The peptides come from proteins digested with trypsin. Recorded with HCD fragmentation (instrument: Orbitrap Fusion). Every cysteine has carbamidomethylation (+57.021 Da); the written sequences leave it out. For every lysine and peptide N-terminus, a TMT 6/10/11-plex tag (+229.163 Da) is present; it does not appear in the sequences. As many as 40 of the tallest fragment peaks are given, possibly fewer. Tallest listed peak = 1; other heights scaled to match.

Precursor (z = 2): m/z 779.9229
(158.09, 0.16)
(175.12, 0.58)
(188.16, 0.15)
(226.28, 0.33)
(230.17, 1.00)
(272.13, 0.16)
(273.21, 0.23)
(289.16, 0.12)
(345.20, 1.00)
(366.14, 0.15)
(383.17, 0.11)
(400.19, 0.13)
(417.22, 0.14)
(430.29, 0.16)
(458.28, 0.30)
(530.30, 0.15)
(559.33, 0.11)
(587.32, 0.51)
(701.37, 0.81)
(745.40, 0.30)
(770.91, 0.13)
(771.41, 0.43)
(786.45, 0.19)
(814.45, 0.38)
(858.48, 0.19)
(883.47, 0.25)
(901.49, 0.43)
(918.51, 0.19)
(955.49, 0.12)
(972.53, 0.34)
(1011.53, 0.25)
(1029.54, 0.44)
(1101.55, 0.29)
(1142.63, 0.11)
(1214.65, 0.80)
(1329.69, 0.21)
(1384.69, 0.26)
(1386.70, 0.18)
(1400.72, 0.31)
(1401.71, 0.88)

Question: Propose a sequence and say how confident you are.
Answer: DLENLSQIQNR (very strong, 99%)

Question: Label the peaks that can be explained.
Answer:
ion	m/z
y1-NH3	158.09
y1	175.12
whole tag	230.17
y2-NH3	272.13
y2	289.16
b1	345.20
y3-NH3	400.19
y3	417.22
a2	430.29
b2	458.28
y4	530.30
a3	559.33
b3	587.32
b4	701.37
y6	745.40
prec-H2O^2	770.91
prec-NH3^2	771.41
a5	786.45
b5	814.45
y7	858.48
b6-H2O	883.47
b6	901.49
y8-NH3	955.49
y8	972.53
b7-H2O	1011.53
b7	1029.54
y9	1101.55
b8	1142.63
y10	1214.65

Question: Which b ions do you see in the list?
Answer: b1, b2, b3, b4, b5, b6, b7 and b8.